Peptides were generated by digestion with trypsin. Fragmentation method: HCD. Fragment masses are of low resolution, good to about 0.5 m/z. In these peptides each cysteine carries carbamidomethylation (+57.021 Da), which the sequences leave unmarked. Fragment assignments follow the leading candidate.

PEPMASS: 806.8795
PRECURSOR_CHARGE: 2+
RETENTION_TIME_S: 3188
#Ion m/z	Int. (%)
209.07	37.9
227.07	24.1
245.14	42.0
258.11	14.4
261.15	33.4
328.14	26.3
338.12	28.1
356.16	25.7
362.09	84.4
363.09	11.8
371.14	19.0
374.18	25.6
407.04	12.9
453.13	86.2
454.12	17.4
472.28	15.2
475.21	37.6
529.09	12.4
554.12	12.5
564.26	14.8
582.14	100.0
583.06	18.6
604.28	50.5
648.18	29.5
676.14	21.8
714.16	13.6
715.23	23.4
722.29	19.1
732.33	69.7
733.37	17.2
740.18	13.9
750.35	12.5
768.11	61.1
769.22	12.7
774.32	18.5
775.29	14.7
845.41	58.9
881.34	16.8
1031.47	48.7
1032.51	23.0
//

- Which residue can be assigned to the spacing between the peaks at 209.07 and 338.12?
  Spacing 129.05 -> glutamate (E), residue mass 129.04.

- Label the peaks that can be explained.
  - 261.15: y2
- 362.09: y3
- 475.21: y4
- 604.28: y5
- 732.33: y6
- 845.41: y7
- 1031.47: y8
- 209.07: b2
- 338.12: b3
- 453.13: b4
- 582.14: b5
- 768.11: b6
- 881.34: b7
- 564.26: b5-H2O
- 554.12: a5
- 740.18: a6
- 363.09: y3 M+1
- 454.12: b4 M+1
- 583.06: b5 M+1
- 733.37: y6 M+1
- 769.22: b6 M+1
- 1032.51: y8 M+1

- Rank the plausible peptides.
  1. [Gln->pyro-Glu]-QPEDEWIQEITNK, 0.99

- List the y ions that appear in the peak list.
  y2, y3, y4, y5, y6, y7 and y8.